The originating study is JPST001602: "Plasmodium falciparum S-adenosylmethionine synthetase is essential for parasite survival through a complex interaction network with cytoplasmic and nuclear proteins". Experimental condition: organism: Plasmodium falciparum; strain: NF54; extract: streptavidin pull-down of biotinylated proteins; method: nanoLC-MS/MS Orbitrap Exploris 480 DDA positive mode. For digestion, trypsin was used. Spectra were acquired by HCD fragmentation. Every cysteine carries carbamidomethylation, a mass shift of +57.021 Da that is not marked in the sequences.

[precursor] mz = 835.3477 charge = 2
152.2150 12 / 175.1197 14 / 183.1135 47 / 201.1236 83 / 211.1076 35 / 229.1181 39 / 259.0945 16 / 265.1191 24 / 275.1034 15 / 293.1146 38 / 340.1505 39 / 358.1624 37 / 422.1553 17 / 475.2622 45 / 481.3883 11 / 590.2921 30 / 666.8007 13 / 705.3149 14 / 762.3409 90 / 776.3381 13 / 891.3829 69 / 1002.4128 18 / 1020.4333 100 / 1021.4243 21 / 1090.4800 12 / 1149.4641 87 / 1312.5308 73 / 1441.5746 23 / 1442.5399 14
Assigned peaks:
- 175.1197: y1
- 475.2622: y5
- 590.2921: y6
- 705.3149: y7
- 762.3409: y8
- 891.3829: y9
- 1020.4333: y10
- 1149.4641: y11
- 1312.5308: y12
- 1441.5746: y13
- 229.1181: b2
- 358.1624: b3
- 1002.4128: y10-H2O
- 211.1076: b2-H2O
- 340.1505: b3-H2O
- 201.1236: a2
- 259.0945: EE internal
- 265.1191: EY-CO internal
- 275.1034: EY-H2O internal
- 293.1146: EY internal
- 422.1553: EYE internal
Possible identities:
1. EVEYEEEGDDGSGVR | 99%
Precursor error: +3.4 ppm
Intensity explained: 86%
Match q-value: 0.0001
Stretches of unproven order: E1-V2, G11-V14